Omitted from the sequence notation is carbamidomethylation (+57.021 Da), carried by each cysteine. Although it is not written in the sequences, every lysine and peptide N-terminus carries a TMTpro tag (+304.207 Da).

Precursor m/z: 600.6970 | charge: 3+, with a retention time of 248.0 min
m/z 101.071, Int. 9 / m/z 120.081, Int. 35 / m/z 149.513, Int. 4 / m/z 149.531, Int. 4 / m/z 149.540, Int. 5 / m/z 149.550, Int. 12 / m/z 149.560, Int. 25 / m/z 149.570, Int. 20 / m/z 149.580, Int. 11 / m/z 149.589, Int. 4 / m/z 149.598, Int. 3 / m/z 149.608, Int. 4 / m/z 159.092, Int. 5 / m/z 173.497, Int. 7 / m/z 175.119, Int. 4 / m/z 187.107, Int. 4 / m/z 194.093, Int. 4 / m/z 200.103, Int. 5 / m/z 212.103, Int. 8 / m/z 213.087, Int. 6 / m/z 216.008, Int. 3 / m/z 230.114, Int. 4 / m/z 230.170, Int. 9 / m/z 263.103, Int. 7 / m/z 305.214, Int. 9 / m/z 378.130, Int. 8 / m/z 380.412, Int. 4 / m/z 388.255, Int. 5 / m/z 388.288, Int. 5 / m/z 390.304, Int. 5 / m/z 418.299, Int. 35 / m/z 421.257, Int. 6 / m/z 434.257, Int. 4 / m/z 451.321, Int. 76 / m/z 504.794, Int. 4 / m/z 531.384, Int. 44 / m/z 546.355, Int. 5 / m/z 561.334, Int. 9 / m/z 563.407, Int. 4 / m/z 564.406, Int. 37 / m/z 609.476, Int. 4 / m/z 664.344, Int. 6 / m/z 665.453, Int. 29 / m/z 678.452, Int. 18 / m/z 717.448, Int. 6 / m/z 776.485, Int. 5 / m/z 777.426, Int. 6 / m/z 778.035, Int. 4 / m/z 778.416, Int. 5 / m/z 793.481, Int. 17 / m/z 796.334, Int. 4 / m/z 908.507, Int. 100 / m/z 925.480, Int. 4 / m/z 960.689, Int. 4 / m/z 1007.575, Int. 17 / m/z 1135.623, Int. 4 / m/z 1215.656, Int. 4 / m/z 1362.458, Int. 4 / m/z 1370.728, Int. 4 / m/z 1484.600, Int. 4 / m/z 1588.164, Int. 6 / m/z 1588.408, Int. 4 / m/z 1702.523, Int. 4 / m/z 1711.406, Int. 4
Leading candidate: LLFN(+0.98)DVQTLK [99%]
Modifications: deamidation on N4
Calculated monoisotopic mass: 1799.0690 Da
Mass error: +0.1 ppm
Share of listed intensity explained: 64%
Bonds covered: 9 of 9
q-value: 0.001
Identified fragments:
- 908.51: b5
- 451.32: y1
- 531.38: b2
- 564.41: y2
- 120.08: imm(F)
- 418.30: b1
- 665.45: y3
- 678.45: b3
- 793.48: b4
- 1007.58: b6
- 101.07: imm(Q)
- 305.21: intact tag
- 378.13: FN(+0.98)D internal
- 212.10: QT-H2O internal
- 263.10: FN(+0.98) internal
- 776.49: y4-NH3
- 388.26: y4-H2O 2+
- 390.30: a1
- 230.11: QT internal

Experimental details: Species sampled: Mus musculus. For digestion, trypsin was used. Note that the data were acquired on Orbitrap Fusion with HCD fragmentation.